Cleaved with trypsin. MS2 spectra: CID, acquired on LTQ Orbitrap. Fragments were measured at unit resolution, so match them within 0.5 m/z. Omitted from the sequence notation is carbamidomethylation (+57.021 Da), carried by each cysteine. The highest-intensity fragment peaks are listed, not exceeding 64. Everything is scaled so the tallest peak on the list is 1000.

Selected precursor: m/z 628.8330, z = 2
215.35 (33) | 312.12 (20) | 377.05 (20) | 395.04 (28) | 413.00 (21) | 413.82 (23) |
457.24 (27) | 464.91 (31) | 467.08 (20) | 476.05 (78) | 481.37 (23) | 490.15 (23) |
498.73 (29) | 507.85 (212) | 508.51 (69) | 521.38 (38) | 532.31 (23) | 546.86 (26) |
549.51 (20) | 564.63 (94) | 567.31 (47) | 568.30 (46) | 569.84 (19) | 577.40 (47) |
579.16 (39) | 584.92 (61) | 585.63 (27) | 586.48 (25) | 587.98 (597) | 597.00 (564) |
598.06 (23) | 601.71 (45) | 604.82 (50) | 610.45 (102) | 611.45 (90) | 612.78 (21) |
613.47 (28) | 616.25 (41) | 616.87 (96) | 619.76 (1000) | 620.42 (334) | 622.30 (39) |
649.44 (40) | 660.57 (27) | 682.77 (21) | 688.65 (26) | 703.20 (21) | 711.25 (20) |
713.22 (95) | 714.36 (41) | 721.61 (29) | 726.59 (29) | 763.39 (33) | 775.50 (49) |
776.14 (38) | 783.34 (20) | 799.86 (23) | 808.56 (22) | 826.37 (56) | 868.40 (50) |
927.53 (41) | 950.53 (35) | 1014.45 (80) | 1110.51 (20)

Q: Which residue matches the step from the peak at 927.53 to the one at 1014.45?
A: The separation is 86.92, consistent with serine (S) at residue mass 87.03.

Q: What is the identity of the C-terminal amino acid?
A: Residue: lysine (K).

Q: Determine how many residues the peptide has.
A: 10 residues in total.

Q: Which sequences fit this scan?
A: EISTLKQM[+15.9949]YK
Confidence: 0.99

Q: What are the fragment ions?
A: b3-H2O = 312.12; b4-H2O = 413.00; y3 = 457.24; y8^2 = 507.85; y9^2 = 564.63; prec-H2O^2 = 619.76; y5 = 713.22; y5+i = 714.36; b7-NH3 = 783.34; y6 = 826.37; y7 = 927.53; y8 = 1014.45

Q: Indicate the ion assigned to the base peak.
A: At m/z 619.76: prec-H2O^2, corresponding to the whole peptide after loss of water.